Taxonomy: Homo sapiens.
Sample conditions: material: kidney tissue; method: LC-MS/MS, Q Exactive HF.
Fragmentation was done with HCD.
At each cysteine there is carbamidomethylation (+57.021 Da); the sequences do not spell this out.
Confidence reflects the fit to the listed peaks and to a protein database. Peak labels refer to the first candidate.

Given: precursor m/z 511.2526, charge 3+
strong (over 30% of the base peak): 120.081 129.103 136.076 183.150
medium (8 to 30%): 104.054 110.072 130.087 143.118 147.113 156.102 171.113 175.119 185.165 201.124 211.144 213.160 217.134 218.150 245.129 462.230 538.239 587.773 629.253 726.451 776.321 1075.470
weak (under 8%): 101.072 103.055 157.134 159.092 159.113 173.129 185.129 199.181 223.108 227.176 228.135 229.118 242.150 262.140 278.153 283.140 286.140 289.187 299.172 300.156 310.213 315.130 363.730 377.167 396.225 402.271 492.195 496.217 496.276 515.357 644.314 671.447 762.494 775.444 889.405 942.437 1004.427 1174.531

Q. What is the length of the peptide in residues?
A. 13 residues long.

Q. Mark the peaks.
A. immonium H at 110.072; immonium F at 120.081; a2 at 217.134; b2 at 245.129; y2 at 262.140; int(VAD) at 286.140; int(ADL) at 300.156; int(PLV) at 310.213; y5++ at 315.130; y3 at 377.167; y12+++ at 462.230; y4 at 492.195; int(HDDK) at 496.217; int(PLVAD) at 496.276; y9++ at 538.239; y10++ at 587.773; y5 at 629.253; y11++ at 644.314; y6 at 776.321; y7 at 889.405; y8 at 1004.427; y9 at 1075.470; y10 at 1174.531

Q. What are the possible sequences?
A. FPLVADLFHDDKD - almost certain